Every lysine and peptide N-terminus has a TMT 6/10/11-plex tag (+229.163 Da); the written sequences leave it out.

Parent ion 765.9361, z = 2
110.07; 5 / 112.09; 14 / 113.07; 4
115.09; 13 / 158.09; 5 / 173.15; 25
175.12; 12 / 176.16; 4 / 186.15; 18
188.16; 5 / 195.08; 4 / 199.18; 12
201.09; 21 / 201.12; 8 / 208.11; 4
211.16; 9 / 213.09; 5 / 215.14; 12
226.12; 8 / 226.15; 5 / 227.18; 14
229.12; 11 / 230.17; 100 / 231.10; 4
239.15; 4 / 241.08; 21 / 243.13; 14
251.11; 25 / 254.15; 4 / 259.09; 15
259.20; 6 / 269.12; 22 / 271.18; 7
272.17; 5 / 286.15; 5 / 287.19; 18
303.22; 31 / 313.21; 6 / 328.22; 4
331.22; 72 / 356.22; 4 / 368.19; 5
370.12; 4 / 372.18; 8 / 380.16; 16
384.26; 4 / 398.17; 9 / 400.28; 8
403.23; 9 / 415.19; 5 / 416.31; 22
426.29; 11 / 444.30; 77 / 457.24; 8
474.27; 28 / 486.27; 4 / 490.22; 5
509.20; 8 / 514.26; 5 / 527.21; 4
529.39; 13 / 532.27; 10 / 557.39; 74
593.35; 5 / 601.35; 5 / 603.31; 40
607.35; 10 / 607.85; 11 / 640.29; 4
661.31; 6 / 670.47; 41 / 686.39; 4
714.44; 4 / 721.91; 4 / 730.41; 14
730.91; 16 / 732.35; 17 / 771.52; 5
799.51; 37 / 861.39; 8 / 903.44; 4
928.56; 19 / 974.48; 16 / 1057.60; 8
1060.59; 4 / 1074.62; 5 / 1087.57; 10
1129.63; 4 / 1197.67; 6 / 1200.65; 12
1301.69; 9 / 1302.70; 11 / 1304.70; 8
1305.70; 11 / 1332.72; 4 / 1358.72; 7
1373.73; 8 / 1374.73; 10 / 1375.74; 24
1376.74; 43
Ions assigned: imm. R-17 112.09; int. LI-28 199.18; y2-18 201.09; int. VE-28 201.12; int. LE-28 215.14; int. LI 227.18; int. VE 229.12; whole tag 230.17; int. EE-28 231.10; int. EE-18 241.08; int. LE 243.13; int. EE 259.09; int. ER 286.15; a1 303.22; b1 331.22; int. ILE 356.22; int. LEE 372.18; int. EER 415.19; a2 416.31; b2-18 426.29; b2 444.30; y4-17 457.24; y4 474.27; int. EERV 514.26; a3 529.39; b3 557.39; y5 603.31; b8(2+) 607.35; b8(2+) isotope 607.85; b4 670.47; y6 732.35; a5 771.52; b5 799.51; y7 861.39; b6 928.56; y8 974.48; b7 1057.60; y9 1087.57; y10 1200.65
Likeliest peptide: TLILEEERVEA [99%]
Mods: only the fixed ones
Chemical formula: C64[13C]4H116N15[15N]O23
Calculated mass: 1529.8504 Da
Bond coverage: 8 of 10
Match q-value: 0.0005
Measured neutral mass: 1529.858 Da
Order not fixed by the main ion series: V9-A11

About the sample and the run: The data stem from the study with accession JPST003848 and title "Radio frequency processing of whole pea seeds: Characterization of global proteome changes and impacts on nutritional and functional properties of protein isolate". In terms of species, the sample is from Lathyrus oleraceus subsp. oleraceus. Recorded for this sample: material: seed protein isolate. The proteins were cleaved with trypsin. Precursors were fragmented using HCD; instrument: Q Exactive.